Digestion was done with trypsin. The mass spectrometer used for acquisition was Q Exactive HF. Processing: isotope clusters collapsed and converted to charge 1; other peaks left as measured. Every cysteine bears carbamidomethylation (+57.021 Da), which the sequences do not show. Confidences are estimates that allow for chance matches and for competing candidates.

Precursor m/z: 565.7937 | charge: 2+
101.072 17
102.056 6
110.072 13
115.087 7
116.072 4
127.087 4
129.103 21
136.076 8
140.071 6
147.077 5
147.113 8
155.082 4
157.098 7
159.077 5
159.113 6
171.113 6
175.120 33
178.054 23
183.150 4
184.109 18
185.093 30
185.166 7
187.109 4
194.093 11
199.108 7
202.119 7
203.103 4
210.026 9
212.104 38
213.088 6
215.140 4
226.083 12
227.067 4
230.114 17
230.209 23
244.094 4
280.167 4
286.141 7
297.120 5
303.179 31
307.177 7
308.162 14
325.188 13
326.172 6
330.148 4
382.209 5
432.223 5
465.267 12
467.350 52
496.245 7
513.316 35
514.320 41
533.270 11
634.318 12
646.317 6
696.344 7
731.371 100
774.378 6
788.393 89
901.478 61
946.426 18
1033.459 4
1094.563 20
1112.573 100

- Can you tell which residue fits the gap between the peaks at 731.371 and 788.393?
  The interval measures 57.022 and matches glycine (G), residue mass 57.021.

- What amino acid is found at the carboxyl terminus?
  Arginine [R].

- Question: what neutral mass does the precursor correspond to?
  1129.573 Da [(m/z − 1.00728) × 2].

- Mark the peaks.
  {"y1 +R": 175.120, "y2 +Q": 303.179, "y3 +E": 432.223, "y4 +T": 533.270, "y5 +T": 634.318, "y6 +P": 731.371, "y7 +G": 788.393, "y8 +L": 901.478, "b2 +QT": 230.114, "b2-H2O": 212.104, "b2-NH3": 213.088, "b3-H2O": 325.188, "b3-NH3": 326.172, "b4-H2O": 382.209, "a1": 101.072, "a2": 202.119, "int GP-CO": 127.087, "int GP": 155.082, "int LG": 171.113, "int TT-H2O": 185.093, "int PT": 199.108, "int TT": 203.103, "int TL": 215.140, "imm E": 102.056}

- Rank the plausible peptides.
  * QTLGPTTEQR: 99%

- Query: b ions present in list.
  b2.

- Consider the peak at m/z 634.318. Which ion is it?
  Assignment for m/z 634.318: y5, i.e. the last 5 residues (TTEQR), charge 1+.

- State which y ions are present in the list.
  y1, y2, y3, y4, y5, y6, y7 and y8.

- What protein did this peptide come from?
  Alanine--tRNA ligase, mitochondrial (Aars2, Q14CH7), residues 639 to 648.